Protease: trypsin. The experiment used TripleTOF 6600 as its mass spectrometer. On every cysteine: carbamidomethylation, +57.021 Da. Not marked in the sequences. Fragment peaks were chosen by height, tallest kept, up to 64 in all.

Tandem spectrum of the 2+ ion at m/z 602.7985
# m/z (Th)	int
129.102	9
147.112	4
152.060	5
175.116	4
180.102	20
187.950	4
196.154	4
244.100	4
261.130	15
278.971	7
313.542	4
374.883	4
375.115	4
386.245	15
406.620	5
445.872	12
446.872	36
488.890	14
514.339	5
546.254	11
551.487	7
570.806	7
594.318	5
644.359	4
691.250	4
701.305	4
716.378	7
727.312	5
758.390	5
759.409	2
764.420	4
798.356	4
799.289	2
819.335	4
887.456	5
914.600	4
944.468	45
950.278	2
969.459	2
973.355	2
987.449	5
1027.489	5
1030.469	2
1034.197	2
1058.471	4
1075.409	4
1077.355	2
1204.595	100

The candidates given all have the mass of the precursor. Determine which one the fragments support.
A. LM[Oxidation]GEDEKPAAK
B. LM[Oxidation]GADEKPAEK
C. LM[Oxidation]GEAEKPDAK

A, peptide LM[Oxidation]GEDEKPAAK. Number of matched b and y ions: 11 for A, 6 for B and 8 for C.

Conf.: secure, 99%
Marked peaks:
| m/z | ion |
|---|---|
| 1204.595 | precursor |
| 944.468 | y9 |
| 261.130 | b2 |
| 386.245 | y4 |
| 546.254 | y10^2 |
| 129.102 | y1-H2O |
| 514.339 | y5 |
| 887.456 | y8 |
| 987.449 | b9 |
| 758.390 | y7 |
| 147.112 | y1 |
| 691.250 | b6 |
| 1058.471 | b10 |